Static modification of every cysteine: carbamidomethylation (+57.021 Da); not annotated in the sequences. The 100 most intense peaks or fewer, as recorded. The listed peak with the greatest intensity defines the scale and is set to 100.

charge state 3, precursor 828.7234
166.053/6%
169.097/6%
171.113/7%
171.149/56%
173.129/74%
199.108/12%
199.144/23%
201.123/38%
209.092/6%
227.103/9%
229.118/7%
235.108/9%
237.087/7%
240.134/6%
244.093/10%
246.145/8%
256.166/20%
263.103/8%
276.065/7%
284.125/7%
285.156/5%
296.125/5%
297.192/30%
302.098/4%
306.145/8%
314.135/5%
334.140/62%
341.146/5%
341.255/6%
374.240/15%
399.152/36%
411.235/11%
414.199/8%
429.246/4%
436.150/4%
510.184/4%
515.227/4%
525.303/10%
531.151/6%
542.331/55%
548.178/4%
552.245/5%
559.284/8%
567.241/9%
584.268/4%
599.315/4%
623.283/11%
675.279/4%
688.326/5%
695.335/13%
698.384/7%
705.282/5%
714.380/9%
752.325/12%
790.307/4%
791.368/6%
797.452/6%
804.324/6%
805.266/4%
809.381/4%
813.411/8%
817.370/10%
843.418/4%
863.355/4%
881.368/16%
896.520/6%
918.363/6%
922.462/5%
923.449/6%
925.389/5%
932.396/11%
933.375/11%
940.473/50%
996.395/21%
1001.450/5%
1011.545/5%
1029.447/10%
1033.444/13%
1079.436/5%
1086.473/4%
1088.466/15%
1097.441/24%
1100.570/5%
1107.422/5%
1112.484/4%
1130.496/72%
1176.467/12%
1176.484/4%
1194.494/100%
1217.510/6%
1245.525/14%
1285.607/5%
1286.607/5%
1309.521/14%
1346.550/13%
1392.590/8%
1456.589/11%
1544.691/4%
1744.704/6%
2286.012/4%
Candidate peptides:
1. VVGINEKGVDCDEEPEGDPAKNL - 99%
Modified residues: only the fixed ones; Formula: C103H166N28O41S; Calculated mass: 2483.1486 Da; Mass error: -0.1 ppm; Backbone bonds with an ion: 11 of 22; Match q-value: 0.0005; Protein: DNA-directed RNA polymerases I and III subunit RPAC1 (rpac-40, Q9UAY9); Taxon: Caenorhabditis elegans; Observed mass: 2483.148 Da; Cleavage: one end was not made by the enzyme; Residues whose order the peaks leave open: I4-G8, C11-E14, G17-D18, P19-A20, N22-L23
Fragment ions: 246.145 = y2, 374.240 = y3, 542.331 = y5, 714.380 = y7, 843.418 = y8, 940.473 = y9, 2286.012 = y21, 199.144 = b2, 256.166 = b3, 797.452 = b8, 896.520 = b9, 1011.545 = b10, 1544.691 = b14, 229.118 = y2-NH3, 525.303 = y5-NH3, 922.462 = y9-H2O, 923.449 = y9-NH3, 1456.589 = y13-NH3, 171.149 = a2, 284.125 = int. PEG, 285.156 = int. GIN, 297.192 = int. PAK, 302.098 = int. EGD, 341.146 = int. GDPA, 399.152 = int. PEGD, 411.235 = int. PAKN, 414.199 = int. GINE, 567.241 = int. PEGDPA

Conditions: The sample is from Caenorhabditis elegans. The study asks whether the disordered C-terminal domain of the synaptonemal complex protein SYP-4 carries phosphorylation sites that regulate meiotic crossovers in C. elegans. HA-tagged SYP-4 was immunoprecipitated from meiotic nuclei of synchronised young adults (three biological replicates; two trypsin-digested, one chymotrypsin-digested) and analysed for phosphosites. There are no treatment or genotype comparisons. Conditions of this sample: strain: syp-4::ha(ie29); gfp::cosa-1(meIs8); genotype: HA-tagged SYP-4, GFP-tagged COSA-1; material: meiotic nuclei from germline; time: young adult (48 hours after L1); medium: peptone-enriched nematode growth medium with E. coli OP50; treatment: bait: anti-HA antibody (SYP-4::HA); extract: anti-HA immunoprecipitation, in-gel digestion. Proteins were proteolysed with chymotrypsin.